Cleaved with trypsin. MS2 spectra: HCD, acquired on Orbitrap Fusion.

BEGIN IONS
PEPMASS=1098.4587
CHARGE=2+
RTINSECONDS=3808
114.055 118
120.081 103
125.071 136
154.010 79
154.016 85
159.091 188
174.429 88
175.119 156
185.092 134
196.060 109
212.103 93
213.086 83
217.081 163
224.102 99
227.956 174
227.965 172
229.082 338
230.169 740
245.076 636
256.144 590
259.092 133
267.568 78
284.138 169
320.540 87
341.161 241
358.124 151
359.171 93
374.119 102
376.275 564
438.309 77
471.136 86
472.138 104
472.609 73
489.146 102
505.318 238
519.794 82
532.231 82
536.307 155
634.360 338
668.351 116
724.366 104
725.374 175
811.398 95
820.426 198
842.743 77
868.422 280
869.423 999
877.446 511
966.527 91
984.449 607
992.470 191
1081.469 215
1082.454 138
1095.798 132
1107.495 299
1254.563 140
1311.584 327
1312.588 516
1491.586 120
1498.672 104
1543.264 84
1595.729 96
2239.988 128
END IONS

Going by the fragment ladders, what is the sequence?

The neutral mass of the precursor (m/z 1098.4587, 2+) is 2194.903 Da.

y ions: C-terminus first, starting mass water plus a proton (19.018):
y1 376.275: +357.257 = K(+229.16)
y2 505.318: +129.043 = E
y3 634.360: +129.042 = E
y? 820.426: +186.066 = tentatively W, or A + D, or E + G, order unknown
y? 877.446: +57.020 = G
y? 992.470: +115.024 = D
y? 1107.495: +115.025 = D
y? 1254.563: +147.068 = F
y? 1311.584: +57.021 = G
MH+ exceeds the last y ion by 884.33, corresponding to residues not identified by this step

From a start of one proton (1.007), the b ions read from the N-terminal end:
b1 114.055: +113.048 = A with the terminal +42.01
b2 229.082: +115.027 = D
b3 358.124: +129.042 = E

Across the two ladders, b 358.124 to the complement of y 1311.584: 527.21 = residues not identified by this step

Sequence with mass gaps: [Acetyl]-ADE[gap 527.21]GFDDG[gap 186.066]EEK[TMT6plex].

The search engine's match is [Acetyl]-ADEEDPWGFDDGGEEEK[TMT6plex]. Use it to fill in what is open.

EDPW weighs 527.202, for the gap of 527.21.
GE weighs 186.064, for the gap of 186.066.
Its calculated mass is 2194.902 Da, and the precursor gives 2194.903.

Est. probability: 0.99
Explained peaks: b1 114.055, imm(F) 120.081, imm(W) 159.091, b2 229.082, cleaved tag 230.169, int. PWG 341.161, b3 358.124, int. DEE 374.119, y1 376.275, int. DEED 489.146, y2 505.318, y3 634.360, y5 820.426, y6 877.446, y7 992.470, y8 1107.495, y9 1254.563, y10 1311.584, y10 13C 1312.588